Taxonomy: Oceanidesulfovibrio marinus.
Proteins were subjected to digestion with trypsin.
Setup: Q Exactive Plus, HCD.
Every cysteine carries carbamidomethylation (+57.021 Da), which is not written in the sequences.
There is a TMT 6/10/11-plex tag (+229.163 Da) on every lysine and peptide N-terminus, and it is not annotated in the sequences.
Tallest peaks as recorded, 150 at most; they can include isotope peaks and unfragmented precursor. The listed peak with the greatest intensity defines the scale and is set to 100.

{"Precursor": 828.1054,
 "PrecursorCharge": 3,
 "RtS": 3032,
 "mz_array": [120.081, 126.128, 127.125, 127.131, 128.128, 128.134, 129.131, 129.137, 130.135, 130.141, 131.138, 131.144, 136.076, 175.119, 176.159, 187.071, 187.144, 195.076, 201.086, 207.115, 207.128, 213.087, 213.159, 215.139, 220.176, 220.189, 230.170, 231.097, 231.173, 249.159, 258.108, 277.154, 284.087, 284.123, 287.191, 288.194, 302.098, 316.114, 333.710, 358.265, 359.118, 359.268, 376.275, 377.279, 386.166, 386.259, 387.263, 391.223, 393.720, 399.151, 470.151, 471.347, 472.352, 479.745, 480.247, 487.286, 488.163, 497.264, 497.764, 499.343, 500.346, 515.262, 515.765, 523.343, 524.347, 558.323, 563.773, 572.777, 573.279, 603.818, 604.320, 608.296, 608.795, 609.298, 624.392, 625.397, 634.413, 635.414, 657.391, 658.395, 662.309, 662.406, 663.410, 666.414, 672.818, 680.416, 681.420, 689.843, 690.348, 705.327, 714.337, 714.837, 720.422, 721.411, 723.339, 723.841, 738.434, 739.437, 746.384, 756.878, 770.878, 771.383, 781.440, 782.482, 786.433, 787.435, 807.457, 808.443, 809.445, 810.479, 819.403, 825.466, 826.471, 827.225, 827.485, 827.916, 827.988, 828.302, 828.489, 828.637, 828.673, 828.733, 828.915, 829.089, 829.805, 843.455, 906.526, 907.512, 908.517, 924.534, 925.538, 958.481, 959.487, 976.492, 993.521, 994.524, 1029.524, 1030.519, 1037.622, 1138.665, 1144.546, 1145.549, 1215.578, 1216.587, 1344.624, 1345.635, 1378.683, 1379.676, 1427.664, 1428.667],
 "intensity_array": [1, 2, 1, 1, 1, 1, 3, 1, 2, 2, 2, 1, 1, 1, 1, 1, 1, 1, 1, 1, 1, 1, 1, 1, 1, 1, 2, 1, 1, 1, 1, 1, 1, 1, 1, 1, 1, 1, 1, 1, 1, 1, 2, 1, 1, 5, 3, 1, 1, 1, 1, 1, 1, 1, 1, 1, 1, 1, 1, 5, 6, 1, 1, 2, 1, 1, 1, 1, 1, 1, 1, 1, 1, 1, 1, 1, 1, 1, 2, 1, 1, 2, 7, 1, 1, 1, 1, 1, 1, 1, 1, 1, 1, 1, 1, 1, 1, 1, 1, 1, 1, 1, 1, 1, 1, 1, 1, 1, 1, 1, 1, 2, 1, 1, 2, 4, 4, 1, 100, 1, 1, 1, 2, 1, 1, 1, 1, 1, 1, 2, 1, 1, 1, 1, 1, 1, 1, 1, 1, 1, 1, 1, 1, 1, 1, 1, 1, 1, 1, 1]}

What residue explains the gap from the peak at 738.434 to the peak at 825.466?
Measured gap 87.032 versus residue mass 87.032: a match to serine (S).

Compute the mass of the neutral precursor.
Neutral mass: 2481.294 Da; formula: (m/z − 1.00728) × 3.

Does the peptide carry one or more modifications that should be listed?
No, none.

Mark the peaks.
376.275	y1+
523.343	y2+
624.392	y3+
738.434	y4+
825.466	y5+
924.534	y6+
1037.622	y7+
1138.665	y8+
487.286	b2+
558.323	b3+
657.391	b4+
786.433	b5+
843.455	b6+
958.481	b7+
1029.524	b8+
1144.546	b9+
1215.578	b10+
1344.624	b11+
358.265	y1-H2O+
720.422	y4-H2O+
721.411	y4-NH3+
807.457	y5-H2O+
808.443	y5-NH3+
906.526	y6-H2O+
907.512	y6-NH3+
1427.664	b12-H2O+
258.108	int. ADA
284.087	int. EGD-H2O
302.098	int. EGD
316.114	int. DAE
359.118	int. GDAD
120.081	immonium F
230.170	cleaved tag
126.128	reporter
127.125	reporter
127.131	reporter
128.128	reporter
128.134	reporter
129.131	reporter
129.137	reporter
130.135	reporter
130.141	reporter
131.138	reporter
131.144	reporter
231.173	cleaved tag 13C
359.268	y1-H2O+ 13C
377.279	y1+ 13C
524.347	y2+ 13C
625.397	y3+ 13C
658.395	b4+ 13C
739.437	y4+ 13C
787.435	b5+ 13C
809.445	y5-NH3+ 13C
826.471	y5+ 13C
908.517	y6-NH3+ 13C
925.538	y6+ 13C
959.487	b7+ 13C
1030.519	b8+ 13C
1145.549	b9+ 13C
1216.587	b10+ 13C
1345.635	b11+ 13C
1428.667	b12-H2O+ 13C

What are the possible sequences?
AWAVEGDADAETIVSNTFK (0.99)